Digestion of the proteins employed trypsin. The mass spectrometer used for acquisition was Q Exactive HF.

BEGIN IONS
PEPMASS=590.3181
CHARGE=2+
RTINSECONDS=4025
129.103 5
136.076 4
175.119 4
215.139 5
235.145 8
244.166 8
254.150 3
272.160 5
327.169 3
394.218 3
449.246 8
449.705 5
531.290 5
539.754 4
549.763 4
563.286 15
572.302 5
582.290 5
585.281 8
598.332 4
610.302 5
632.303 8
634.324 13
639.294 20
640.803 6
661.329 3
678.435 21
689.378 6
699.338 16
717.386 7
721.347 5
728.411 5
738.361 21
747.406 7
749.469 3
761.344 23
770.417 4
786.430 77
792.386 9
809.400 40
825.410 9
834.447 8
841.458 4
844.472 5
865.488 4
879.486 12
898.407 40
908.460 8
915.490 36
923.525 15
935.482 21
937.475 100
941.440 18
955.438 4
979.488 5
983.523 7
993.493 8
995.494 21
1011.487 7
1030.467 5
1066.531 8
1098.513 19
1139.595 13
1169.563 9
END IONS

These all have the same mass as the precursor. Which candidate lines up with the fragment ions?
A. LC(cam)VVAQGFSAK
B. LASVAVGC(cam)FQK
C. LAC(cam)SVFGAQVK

Choice B (LASVAVGC(cam)FQK).

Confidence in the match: very likely
Fragment annotation:
ion	m/z
y1-H2O	129.103
a3	244.166
b3-H2O	254.150
b3	272.160
y5	639.294
y6-NH3	721.347
y6	738.361
y7-NH3	792.386
y7	809.400
y8	908.460
y9	995.494
y10	1066.531